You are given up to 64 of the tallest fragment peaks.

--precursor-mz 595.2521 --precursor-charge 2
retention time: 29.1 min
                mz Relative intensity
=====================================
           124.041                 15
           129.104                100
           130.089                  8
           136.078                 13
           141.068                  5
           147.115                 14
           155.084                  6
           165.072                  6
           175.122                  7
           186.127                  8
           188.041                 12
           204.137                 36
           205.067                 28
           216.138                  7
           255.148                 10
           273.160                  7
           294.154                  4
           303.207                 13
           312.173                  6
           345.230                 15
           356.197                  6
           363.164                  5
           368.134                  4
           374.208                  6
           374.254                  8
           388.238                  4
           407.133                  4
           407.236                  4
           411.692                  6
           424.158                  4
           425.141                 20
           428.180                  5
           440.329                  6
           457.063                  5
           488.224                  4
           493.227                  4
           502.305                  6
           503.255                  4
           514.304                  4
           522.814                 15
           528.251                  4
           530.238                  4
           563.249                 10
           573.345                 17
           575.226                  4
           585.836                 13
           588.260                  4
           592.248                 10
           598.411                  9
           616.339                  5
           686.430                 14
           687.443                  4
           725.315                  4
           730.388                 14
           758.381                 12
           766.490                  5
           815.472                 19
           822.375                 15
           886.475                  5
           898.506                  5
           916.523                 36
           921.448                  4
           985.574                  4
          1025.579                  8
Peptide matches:
1. GM[+15.9949]YPHYMM[+15.9949]K (0.80)
2. GM[+15.9949]YPHYM[+15.9949]MK (0.10)
Too few site-determining ions to place the modification firmly.
Protein match: Glutamine--fructose-6-phosphate aminotransferase [isomerizing] (glmS, A0A2X0QFP9)
Protein positions: 248-256
Peaks accounted for for the leading candidate: 129.10 (y1-H2O), 130.09 (y1-NH3), 136.08 (Y immonium), 141.07 (b2-CH4SO), 147.12 (y1), 205.07 (b2), 294.15 (y2), 363.16 (y5^2), 368.13 (b3), 411.69 (y6^2), 493.23 (y7^2), 588.26 (y4), 725.32 (y5), 758.38 (y6-CH4SO), 822.38 (y6), 921.45 (y7-CH4SO)
Probable co-eluting peptide: GSKTELAQAVGK, charge 2, m/z 594.84; its peaks: 204.14 (y2), 273.16 (b3), 303.21 (y3), 374.21 (b4), 502.31 (y5), 503.26 (b5), 573.35 (y6), 616.34 (b6), 686.43 (y7), 815.47 (y8), 886.48 (b9), 916.52 (y9)

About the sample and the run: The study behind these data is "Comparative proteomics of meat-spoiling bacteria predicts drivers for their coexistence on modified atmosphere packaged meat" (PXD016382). The sample: material: bacterial cells; medium: meat simulation medium; time: exponential growth phase. Proteolysis was carried out with trypsin. Note that the data were acquired on Q Exactive HF-X with HCD fragmentation.